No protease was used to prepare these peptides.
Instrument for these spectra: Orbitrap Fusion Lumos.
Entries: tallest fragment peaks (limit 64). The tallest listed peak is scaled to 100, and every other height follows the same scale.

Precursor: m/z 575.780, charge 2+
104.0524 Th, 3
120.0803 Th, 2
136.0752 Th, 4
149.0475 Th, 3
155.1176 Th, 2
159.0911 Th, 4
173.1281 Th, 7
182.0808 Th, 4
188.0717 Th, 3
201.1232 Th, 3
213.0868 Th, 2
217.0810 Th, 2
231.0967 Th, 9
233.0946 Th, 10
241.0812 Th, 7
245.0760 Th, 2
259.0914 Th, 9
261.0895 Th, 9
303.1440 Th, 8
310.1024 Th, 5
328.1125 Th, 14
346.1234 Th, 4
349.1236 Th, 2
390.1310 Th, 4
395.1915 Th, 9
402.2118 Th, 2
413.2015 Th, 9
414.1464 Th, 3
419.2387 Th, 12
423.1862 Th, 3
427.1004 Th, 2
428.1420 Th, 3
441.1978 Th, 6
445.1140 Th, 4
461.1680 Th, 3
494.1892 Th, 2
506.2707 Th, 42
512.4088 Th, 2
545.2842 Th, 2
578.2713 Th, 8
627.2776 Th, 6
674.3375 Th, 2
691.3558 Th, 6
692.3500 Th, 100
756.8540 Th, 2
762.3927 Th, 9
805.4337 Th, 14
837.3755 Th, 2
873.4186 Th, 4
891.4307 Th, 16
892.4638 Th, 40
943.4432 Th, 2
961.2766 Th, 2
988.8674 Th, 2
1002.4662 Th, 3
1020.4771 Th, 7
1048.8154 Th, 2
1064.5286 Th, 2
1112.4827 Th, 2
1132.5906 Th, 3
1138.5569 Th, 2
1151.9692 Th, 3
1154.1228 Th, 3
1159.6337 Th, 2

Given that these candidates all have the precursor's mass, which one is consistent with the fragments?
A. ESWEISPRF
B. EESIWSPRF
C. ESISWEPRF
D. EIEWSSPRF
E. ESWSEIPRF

B (EESIWSPRF).

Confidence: 0.99
Marked peaks: 419.24 [y3] | 506.27 [y4] | 692.35 [y5] | 805.43 [y6] | 892.46 [y7] | 259.09 [b2] | 346.12 [b3] | 402.21 [y3-17] | 674.34 [y5-18] | 241.08 [b2-18] | 328.11 [b3-18] | 441.20 [b4-18] | 627.28 [b5-18] | 231.10 [a2] | 173.13 [internal-SI-28] | 201.12 [internal-SI] | 217.08 [internal-ES] | 120.08 [imm F] | 159.09 [imm W]
Looks chimeric with: MEEALFQHF (2+), giving 261.09 [b2] | 303.14 [y2] | 390.13 [b3] | 461.17 [b4] | 578.27 [y4] | 691.36 [y5] | 762.39 [y6] | 891.43 [y7] | 1020.48 [y8]